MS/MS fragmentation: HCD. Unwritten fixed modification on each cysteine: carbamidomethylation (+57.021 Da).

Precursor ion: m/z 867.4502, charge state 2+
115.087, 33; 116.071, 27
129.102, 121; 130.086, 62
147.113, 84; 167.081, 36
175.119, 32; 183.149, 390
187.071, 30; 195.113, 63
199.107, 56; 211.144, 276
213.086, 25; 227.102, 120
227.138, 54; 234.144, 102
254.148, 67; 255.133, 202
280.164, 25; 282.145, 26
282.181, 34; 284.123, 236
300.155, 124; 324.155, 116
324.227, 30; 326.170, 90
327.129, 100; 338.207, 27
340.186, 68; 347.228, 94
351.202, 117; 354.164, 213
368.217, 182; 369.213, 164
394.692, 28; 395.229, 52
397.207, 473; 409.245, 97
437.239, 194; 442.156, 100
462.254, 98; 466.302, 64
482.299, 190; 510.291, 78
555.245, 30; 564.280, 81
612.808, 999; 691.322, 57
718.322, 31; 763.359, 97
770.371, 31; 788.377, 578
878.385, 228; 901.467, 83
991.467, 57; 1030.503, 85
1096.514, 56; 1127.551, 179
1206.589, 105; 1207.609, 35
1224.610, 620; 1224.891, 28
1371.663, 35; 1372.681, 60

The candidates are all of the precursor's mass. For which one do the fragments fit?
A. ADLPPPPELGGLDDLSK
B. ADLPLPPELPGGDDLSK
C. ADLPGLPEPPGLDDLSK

Answer: B, ADLPLPPELPGGDDLSK. The number of matched b and y ions is 7 for A, 17 for B and 7 for C.

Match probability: 0.99
Peak identities:
- y1+, 147.113
- y2+, 234.144
- y3+, 347.228
- y4+, 462.254
- y7+, 691.322
- y8+, 788.377
- y8++, 394.692
- y9+, 901.467
- y10+, 1030.503
- y11+, 1127.551
- y11++, 564.280
- y12+, 1224.610
- y12++, 612.808
- b2+, 187.071
- b3+, 300.155
- b4+, 397.207
- b5+, 510.291
- y1-H2O+, 129.102
- y1-NH3+, 130.086
- y8-H2O+, 770.371
- y12-H2O+, 1206.589
- b3-H2O+, 282.145
- a4+, 369.213
- a5+, 482.299
- int LP-CO, 183.149
- int PP, 195.113
- int PE-CO, 199.107
- int LP, 211.144
- int PE, 227.102
- int PPE, 324.155
- int LPL, 324.227
- int DLP, 326.170
- int PGGD, 327.129
- int PEL, 340.186
- int LPPE, 437.239
- int PGGDD, 442.156